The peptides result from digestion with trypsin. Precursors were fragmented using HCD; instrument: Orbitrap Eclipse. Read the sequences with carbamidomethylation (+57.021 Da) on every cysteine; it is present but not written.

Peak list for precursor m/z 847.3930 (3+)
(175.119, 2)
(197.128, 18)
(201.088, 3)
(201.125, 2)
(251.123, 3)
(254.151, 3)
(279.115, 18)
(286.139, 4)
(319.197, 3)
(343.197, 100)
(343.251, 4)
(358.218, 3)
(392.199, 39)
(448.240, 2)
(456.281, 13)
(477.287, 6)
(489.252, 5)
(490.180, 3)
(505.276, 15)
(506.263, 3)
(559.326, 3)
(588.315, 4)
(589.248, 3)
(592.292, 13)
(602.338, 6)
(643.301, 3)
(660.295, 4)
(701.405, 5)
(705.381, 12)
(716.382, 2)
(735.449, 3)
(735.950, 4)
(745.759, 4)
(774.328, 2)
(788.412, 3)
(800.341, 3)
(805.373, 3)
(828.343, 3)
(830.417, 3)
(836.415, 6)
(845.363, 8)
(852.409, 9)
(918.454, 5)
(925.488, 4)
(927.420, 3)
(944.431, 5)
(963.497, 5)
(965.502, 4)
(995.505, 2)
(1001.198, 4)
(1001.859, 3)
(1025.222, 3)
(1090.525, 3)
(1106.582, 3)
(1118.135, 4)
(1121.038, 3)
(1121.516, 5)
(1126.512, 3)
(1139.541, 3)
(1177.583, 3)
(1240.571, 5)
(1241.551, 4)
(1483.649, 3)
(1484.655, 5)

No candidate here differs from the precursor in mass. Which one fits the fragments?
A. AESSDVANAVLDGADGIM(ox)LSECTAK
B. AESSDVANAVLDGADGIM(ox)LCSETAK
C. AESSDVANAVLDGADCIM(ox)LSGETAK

Answer: C
Ion types: b and y; matched: 10 for A, 11 for B and 15 for C.

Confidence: 0.90
Assigned peaks: y6 = 592.292, y7 = 705.381, y8 = 852.409, b9 = 845.363, b10 = 944.431, y11 = 1240.571, y14 13C = 1484.655, internal-DVA = 286.139, y9 = 965.502, b7 = 660.295, b2 = 201.088, y8-CH4SO = 788.412, y14 = 1483.649, b10-NH3 = 927.420, b5 = 490.180, b6 = 589.248, y3 = 319.197, b9-NH3 = 828.343, y2-NH3 = 201.125, b8 = 774.328, y4 = 448.240